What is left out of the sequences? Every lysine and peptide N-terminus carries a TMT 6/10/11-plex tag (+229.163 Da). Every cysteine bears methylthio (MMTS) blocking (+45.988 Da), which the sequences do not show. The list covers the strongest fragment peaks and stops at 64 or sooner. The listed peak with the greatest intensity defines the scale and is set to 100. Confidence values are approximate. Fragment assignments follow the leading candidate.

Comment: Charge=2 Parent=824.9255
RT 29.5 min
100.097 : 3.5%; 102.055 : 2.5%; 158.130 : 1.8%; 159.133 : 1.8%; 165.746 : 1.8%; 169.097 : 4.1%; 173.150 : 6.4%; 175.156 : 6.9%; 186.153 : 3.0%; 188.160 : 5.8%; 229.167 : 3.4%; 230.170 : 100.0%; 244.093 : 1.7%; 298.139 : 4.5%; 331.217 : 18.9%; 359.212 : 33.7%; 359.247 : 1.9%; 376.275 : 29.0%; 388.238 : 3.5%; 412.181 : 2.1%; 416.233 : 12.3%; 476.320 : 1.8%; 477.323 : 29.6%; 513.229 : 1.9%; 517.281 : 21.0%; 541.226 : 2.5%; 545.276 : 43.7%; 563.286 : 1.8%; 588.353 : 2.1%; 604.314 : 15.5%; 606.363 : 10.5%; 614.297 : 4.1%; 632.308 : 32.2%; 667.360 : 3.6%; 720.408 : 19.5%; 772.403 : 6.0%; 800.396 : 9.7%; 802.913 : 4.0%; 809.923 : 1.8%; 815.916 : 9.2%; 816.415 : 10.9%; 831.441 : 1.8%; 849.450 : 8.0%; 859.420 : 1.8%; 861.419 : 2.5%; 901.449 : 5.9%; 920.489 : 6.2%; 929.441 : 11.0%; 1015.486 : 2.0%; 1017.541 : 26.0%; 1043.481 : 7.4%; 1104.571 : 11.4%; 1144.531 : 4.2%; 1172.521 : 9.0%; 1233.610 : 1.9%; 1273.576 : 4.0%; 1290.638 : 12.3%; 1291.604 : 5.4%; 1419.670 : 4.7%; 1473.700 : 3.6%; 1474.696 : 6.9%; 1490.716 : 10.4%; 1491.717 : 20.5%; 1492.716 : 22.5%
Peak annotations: y1+ +K (376.275), y2+ +T (477.323), y3+ +E (606.363), y4+ +N (720.408), y5+ +E (849.450), y6+ +A (920.489), y7+ +P (1017.541), y8+ +S (1104.571), y9+ +E (1233.610), y10+ +G (1290.638), b1+ +E (359.212), b2+ +G (416.233), b3+ +E (545.276), b4+ +S (632.308), b6+ +PA (800.396), b7+ +E (929.441), b8+ +N (1043.481), b9+ +E (1172.521), b10+ +T (1273.576), y1-NH3+ (359.247), y3-H2O+ (588.353), y5-H2O+ (831.441), b4-H2O+ (614.297), a1+ (331.217), a2+ (388.238), a3+ (517.281), a4+ (604.314), a6+ (772.403), a7+ (901.449), a8+ (1015.486), a9+ (1144.531), precursor-H2O++ (815.916), precursor-NH3++ (816.415), internal PA (169.097), internal EN (244.093), internal PAE (298.139), internal PAEN (412.181), internal PAENE (541.226), imm(E) (102.055), intact tag (230.170)
Best hit: EGESPAENETK
Estimated probability: 99%
Monoisotopic mass: 1647.8357 Da
Mass error: +0.4 ppm
Share of listed intensity explained: 81%
Cleavages seen: 10 of 10
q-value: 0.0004
From protein: Caveolae associated protein 2 (CAVIN2, G1TEA3)
Location: 304-314
Species: Oryctolagus cuniculus

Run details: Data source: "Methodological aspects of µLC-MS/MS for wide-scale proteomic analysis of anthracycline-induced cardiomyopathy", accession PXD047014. Organism: Oryctolagus cuniculus. Experimental condition: strain: New Zealand White; material: left ventricular myocardium; tmt channels: daunorubicin-treated and saline control, 3 animals each. Protease used: trypsin. Peptides were fragmented with HCD and the spectra were recorded on Q Exactive.